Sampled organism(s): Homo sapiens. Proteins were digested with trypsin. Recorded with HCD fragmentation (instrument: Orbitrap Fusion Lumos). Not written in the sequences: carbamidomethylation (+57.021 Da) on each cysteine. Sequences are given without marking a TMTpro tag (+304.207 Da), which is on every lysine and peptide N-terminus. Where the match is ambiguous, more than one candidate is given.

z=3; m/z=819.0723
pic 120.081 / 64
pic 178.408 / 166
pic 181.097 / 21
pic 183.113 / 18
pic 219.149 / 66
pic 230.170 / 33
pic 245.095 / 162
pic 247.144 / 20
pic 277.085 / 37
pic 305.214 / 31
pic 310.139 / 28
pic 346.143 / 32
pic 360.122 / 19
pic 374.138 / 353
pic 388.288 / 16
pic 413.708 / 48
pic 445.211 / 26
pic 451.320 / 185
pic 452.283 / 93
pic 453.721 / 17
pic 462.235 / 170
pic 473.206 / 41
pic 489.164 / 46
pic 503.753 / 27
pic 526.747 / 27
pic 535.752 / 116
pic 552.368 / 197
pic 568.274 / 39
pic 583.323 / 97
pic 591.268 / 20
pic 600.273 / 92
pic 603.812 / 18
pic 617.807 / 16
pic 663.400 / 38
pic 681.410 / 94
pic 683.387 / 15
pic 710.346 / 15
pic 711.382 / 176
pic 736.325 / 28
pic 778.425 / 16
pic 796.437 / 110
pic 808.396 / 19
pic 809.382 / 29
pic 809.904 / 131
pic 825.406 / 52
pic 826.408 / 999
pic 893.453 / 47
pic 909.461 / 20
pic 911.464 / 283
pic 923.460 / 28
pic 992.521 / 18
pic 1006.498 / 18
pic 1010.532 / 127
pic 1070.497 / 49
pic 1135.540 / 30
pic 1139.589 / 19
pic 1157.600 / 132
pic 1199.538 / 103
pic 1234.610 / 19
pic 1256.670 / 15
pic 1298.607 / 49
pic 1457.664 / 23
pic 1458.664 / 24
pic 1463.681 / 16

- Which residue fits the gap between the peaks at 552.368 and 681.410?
  The residue matching the gap of 129.042 is glutamate (E), residue mass 129.043.

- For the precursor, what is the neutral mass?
  A neutral mass of 2454.195 Da follows from (m/z − 1.00728) × 3.

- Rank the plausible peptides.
  * FMQDPM[Oxidation]EVFVDDETK (high, 99%)

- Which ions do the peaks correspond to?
  826.408 [b4] | 374.138 [int PM[Oxidation]E] | 911.464 [y5] | 552.368 [y2] | 451.320 [y1] | 711.382 [b3] | 245.095 [int PM[Oxidation]] | 1157.600 [y7] | 1010.532 [y6] | 796.437 [y4] | 1199.538 [b7] | 583.323 [b2] | 681.410 [y3] | 452.283 [b1] | 219.149 [int VF-CO] | 120.081 [imm(F)] | 1070.497 [b6] | 1298.607 [b8] | 893.453 [y5-H2O] | 489.164 [int DPM[Oxidation]E] | 473.206 [int PM[Oxidation]EV] | 663.400 [y3-H2O] | 277.085 [int M[Oxidation]E] | 305.214 [tag ion] | 1135.540 [b7-CH4SO] | 809.382 [b4-NH3] | 923.460 [b5] | 247.144 [int VF] | 808.396 [b4-H2O] | 1139.589 [y7-H2O] | 360.122 [int DPM[Oxidation]] | 1234.610 [b8-CH4SO] | 992.521 [y6-H2O] | 1006.498 [b6-CH4SO] | 778.425 [y4-H2O] | 683.387 [a3] | 1256.670 [y8]

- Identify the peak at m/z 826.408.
  Assignment for m/z 826.408: b4, i.e. the first 4 residues (FMQD), charge 1+.